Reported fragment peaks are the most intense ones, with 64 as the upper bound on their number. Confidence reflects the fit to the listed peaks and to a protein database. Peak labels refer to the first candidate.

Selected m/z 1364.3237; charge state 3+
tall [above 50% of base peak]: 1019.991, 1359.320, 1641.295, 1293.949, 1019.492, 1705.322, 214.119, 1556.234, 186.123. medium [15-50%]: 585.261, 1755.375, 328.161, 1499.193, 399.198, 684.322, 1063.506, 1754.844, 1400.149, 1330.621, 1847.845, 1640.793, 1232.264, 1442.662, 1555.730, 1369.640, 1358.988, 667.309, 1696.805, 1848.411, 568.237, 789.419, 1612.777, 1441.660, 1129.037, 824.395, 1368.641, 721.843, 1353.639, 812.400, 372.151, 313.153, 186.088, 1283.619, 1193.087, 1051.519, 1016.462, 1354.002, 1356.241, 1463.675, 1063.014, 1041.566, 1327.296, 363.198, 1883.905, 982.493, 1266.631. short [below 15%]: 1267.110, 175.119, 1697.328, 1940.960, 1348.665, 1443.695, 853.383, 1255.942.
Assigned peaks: y18++ isotope = 1019.991, y18++ = 1019.492, b2 = 214.119, a2 = 186.123, b6 = 585.261, b3 = 328.161, b4 = 399.198, b7 = 684.322, y19++ isotope = 1063.506, y12 isotope = 1369.640, b7-NH3 = 667.309, b6-NH3 = 568.237, y7 = 824.395, y12 = 1368.641, b25-NH3++ = 1353.639, b8 = 812.400, NAGE internal = 372.151, y9 = 1051.519, y19++ = 1063.014, y3 = 363.198, b10 = 982.493, y1 = 175.119
Shortlist: {"NVNAGEVQGLLAQCYFKMSPPAFEKGMENLTSC[+71.0371]VTSR": "doubtful"}

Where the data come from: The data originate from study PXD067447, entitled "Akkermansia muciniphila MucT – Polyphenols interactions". The biological source of the sample is Akkermansia muciniphila ATCC BAA-835. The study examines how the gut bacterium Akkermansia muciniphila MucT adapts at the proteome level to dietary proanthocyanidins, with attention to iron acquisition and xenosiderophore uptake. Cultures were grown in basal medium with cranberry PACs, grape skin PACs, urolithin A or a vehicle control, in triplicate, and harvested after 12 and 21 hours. Proteolytic enzyme: trypsin. Tandem mass spectra were obtained on Orbitrap Exploris 480 by means of HCD fragmentation.